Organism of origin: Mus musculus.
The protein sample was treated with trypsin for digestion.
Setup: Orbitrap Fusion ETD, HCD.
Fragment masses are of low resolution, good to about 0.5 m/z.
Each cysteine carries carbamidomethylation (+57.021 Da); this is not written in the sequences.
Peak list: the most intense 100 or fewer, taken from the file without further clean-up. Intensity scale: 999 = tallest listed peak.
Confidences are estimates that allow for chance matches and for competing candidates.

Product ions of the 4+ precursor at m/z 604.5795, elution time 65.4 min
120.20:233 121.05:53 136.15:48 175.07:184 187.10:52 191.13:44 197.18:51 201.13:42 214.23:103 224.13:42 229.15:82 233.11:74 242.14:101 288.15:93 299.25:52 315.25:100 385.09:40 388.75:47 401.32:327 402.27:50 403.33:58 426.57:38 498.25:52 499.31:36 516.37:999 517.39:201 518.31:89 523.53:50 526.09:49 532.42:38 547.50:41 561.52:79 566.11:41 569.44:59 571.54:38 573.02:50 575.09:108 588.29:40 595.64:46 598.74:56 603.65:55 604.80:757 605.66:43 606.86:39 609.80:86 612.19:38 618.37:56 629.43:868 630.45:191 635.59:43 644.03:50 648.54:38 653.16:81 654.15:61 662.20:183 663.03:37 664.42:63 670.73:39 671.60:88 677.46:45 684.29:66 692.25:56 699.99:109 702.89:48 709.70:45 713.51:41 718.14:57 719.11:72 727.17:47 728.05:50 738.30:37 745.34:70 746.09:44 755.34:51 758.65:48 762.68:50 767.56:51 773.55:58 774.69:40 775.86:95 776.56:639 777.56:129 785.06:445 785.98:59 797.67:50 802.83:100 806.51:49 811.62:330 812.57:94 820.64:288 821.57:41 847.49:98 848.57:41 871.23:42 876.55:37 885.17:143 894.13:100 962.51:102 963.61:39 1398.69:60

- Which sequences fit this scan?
  QLGPGKKNDEVSSLDAFLDLIR
Reliability: 0.99
Competing matches: none found

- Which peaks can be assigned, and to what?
  120.20 (immonium F), 175.07 (y1), 201.13 (y3 2+), 214.23 (a2), 224.13 (b2-H2O), 242.14 (b2), 288.15 (y2), 299.25 (b3), 315.25 (y5 2+), 388.75 (y6 2+), 401.32 (y3), 402.27 (y3 13C), 516.37 (y4), 517.39 (y4 13C), 575.09 (b11-H2O 2+), 629.43 (y5), 630.45 (y5 13C), 775.86 (b15-H2O 2+), 776.56 (y6), 777.56 (y6 13C), 785.06 (b15 2+), 806.51 (b8-NH3), 811.62 (b16-H2O 2+), 820.64 (b16 2+), 847.49 (y7), 848.57 (y7 13C), 885.17 (b17-H2O 2+), 894.13 (b17 2+), 962.51 (y8), 963.61 (y8 13C)

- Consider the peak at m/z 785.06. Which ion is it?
  m/z 785.06 represents b15 2+, namely the first 15 residues (QLGPGKKNDEVSSLD), charge 2+.

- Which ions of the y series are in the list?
  y1, y2, y3, y4, y5, y6, y7 and y8.

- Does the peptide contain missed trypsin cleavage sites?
  Number missed: 2, directly after K6 and K7.

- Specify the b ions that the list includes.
  b2, b3, b15, b16 and b17.